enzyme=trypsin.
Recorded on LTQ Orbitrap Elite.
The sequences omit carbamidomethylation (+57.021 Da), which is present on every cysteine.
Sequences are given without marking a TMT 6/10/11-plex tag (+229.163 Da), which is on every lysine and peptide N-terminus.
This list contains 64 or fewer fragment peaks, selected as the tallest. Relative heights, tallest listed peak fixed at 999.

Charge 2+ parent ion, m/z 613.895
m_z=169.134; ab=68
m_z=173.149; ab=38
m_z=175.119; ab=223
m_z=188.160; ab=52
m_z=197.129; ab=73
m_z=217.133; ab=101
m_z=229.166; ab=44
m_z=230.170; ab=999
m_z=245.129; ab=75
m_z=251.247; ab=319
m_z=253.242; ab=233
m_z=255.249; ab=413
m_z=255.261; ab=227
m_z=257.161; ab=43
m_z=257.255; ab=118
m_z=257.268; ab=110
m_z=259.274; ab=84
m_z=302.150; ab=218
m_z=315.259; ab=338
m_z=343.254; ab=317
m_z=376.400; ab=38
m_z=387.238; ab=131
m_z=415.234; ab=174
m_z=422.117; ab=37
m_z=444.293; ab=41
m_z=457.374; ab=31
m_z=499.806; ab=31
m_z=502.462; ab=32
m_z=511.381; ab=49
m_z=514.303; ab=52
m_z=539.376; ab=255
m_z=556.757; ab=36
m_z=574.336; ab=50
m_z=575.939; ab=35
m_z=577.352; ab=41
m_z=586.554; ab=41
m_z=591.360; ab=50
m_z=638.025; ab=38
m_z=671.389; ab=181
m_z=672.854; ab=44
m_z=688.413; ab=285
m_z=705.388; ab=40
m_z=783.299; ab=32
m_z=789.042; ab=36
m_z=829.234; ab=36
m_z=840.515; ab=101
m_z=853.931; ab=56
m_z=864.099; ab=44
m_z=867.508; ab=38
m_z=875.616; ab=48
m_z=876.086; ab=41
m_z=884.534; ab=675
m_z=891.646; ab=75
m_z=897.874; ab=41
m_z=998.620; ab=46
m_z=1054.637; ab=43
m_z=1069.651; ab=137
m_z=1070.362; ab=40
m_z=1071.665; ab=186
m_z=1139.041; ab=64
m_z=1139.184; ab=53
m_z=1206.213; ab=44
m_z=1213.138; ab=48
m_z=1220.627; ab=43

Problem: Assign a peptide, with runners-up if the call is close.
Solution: LPVPFGLVR
How sure: 0.99

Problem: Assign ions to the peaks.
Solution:
mz,ion
175.119,y1
230.170,whole tag
257.161,y2-NH3
302.150,PFG internal
315.259,a1
343.254,b1
415.234,PFGL internal
444.293,y4
511.381,a3
514.303,PFGLV internal
539.376,b3
574.336,y5-NH3
591.360,y5
671.389,y6-NH3
688.413,y6
840.515,b6
867.508,y8-NH3
884.534,y8